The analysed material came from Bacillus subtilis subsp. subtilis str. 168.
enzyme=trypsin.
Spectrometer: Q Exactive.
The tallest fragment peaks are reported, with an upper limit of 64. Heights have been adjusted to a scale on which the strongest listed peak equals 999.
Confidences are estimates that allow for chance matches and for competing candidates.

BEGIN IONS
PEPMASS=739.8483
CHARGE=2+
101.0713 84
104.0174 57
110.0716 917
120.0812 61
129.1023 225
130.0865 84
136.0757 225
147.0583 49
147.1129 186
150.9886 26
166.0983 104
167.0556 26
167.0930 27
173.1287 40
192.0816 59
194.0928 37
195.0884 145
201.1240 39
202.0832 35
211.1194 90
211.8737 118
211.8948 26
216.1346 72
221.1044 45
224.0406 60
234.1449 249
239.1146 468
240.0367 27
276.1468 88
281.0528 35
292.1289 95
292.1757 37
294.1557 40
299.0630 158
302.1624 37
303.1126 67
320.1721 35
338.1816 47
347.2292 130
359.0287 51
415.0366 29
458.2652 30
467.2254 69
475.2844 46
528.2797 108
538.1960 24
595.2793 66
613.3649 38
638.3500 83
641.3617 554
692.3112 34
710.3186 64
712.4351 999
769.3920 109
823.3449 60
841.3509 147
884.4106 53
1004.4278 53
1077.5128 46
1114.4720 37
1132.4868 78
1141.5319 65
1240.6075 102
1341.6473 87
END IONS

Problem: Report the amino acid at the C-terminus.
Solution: Lysine, K.

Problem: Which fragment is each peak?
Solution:
  101.0713 imm. Q
  110.0716 imm. H
  129.1023 y1-18
  130.0865 y1-17
  136.0757 imm. Y
  147.1129 y1
  173.1287 internal TV-28
  201.1240 internal TV
  211.1194 a2
  216.1346 y2-18
  221.1044 b2-18
  234.1449 y2
  239.1146 b2
  292.1289 internal YQ
  320.1721 b3-18
  338.1816 b3
  347.2292 y3
  458.2652 y4-17
  467.2254 b4
  475.2844 y4
  538.1960 internal QN[Deamidated]MY
  595.2793 b5
  638.3500 y5
  692.3112 b6-18
  710.3186 b6
  769.3920 y6
  823.3449 b7-18
  841.3509 b7
  884.4106 y7
  1004.4278 b8
  1114.4720 b9-18
  1132.4868 b9
  1141.5319 y9
  1240.6075 y10
  1341.6473 y11

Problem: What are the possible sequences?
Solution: HTVEQN[Deamidated]MYQLSK, 99%

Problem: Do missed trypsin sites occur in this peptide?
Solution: None.